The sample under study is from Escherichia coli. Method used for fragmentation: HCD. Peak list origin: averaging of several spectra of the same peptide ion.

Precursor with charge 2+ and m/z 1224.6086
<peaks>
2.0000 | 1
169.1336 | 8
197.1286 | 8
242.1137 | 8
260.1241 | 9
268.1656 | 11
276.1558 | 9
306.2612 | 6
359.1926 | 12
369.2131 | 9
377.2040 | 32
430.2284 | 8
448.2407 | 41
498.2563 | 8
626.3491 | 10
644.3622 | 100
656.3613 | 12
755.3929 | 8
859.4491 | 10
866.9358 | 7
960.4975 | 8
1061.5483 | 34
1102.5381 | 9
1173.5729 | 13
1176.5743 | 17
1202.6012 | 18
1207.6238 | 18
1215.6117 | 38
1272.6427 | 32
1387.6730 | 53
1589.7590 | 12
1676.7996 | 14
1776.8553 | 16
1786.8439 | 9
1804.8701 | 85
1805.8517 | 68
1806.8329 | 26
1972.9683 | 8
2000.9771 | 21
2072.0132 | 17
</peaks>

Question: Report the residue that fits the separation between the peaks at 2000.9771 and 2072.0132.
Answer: Observed difference: 71.0361. Matching residue: alanine (A). Residue mass: 71.0371.

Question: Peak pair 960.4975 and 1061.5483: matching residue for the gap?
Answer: The distance between the peaks is 101.0508, which fits the residue mass of threonine (T), 101.0477.

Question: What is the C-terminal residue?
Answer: Lysine, i.e. K.

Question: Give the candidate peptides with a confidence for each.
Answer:
- TSAVVEETREAVDTTSQPVATEK: 99%

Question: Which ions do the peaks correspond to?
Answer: 169.1336: internal PV-CO | 197.1286: internal PV | 242.1137: b3-H2O | 260.1241: b3 | 268.1656: internal PVA | 276.1558: y2 | 359.1926: b4 | 369.2131: internal PVAT | 377.2040: y3 | 430.2284: y4-H2O | 448.2407: y4 | 498.2563: internal PVATE | 626.3491: y6-H2O | 644.3622: y6 | 755.3929: y7-NH3 | 859.4491: y8 | 866.9358: y16^2+ | 960.4975: y9 | 1061.5483: y10 | 1102.5381: b10 | 1173.5729: b11 | 1176.5743: y11 | 1215.6117: prec-H2O^2+ | 1272.6427: b12 | 1387.6730: b13 | 1589.7590: b15 | 1676.7996: b16 | 1776.8553: a17 | 1786.8439: b17-H2O | 1804.8701: b17 | 1805.8517: b17 isotope | 1806.8329: b17 2nd isotope | 1972.9683: a19 | 2000.9771: b19 | 2072.0132: b20